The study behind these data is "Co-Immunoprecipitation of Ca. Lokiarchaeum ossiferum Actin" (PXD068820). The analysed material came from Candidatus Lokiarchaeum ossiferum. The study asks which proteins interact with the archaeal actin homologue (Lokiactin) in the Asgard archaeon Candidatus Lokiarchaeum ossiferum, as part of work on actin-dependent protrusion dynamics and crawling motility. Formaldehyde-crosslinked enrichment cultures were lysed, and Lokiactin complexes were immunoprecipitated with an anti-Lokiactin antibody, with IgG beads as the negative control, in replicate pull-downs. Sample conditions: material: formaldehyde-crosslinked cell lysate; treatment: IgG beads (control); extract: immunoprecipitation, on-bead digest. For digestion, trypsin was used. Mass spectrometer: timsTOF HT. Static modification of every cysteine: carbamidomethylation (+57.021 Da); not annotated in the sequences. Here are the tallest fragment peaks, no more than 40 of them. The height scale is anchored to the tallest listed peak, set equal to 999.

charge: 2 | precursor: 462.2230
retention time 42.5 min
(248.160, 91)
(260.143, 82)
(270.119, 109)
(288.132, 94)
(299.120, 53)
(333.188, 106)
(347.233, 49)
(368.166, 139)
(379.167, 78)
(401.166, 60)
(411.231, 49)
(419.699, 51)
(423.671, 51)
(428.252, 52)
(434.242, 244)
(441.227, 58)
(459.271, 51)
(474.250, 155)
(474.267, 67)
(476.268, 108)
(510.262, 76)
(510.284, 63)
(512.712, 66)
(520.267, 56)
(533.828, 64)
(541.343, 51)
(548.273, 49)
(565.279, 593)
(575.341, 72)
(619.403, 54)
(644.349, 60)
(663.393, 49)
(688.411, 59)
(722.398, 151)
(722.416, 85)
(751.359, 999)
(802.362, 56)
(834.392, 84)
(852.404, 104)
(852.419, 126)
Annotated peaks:
y2	333.188
y3	434.242
y4	565.279
y5	751.359
y6	852.404
y6-H2O	834.392
internal-TW	288.132
Best hit: ATWMTWK (confidence 0.99)
PTMs: none
Monoisotopic mass: 922.4371 Da
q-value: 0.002
Cleavage: one end was not made by the enzyme